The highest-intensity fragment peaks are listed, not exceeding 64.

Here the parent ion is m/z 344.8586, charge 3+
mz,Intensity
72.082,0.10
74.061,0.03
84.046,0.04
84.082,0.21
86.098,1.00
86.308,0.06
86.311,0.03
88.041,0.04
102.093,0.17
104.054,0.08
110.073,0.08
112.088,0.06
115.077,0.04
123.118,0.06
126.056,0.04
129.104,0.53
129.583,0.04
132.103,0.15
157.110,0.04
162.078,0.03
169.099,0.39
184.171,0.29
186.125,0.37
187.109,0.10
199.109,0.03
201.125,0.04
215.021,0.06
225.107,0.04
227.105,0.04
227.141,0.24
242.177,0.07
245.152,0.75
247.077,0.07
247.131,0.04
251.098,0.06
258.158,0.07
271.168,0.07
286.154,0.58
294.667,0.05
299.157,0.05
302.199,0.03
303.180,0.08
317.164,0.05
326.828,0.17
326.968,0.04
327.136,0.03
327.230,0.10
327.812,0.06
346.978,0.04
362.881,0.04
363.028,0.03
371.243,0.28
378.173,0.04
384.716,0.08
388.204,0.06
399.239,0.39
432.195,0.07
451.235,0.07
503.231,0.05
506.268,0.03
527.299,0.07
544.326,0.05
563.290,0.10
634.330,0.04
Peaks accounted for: {"y1 +L": 132.10, "y2 +D": 247.13, "y3 +M": 378.17, "y4 +K": 506.27, "y5 +G": 563.29, "y6 +A": 634.33, "b2 +RE": 286.15, "b3 +I": 399.24, "b5 +AG": 527.30, "b8 2+ +KMD": 451.24, "b7-H2O 2+": 384.72, "a2": 258.16, "a3": 371.24, "int GKM": 317.16, "int AGKM": 388.20, "int GKMD": 432.20, "imm. E-H2O": 84.05, "imm. K-NH3": 84.08, "imm. L/I": 86.10, "imm. D": 88.04, "imm. M": 104.05, "imm. R-NH3": 112.09}
Best hit: REIAGKMDL (almost certain)
Chemical formula: C43H77N13O14S
Calculated monoisotopic mass: 1031.5434 Da
Precursor error: +10.3 ppm
Cleavages seen: 7 of 8
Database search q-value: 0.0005

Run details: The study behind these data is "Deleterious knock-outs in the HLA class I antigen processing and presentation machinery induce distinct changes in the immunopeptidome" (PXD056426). The biological material was derived from Homo sapiens. Sample details: strain: HAP1; material: cultured cells; extract: HLA class I immunopeptides (W6/32 immunoprecipitation). Digestion enzyme: none used. Data were collected with HCD fragmentation on Q Exactive HF.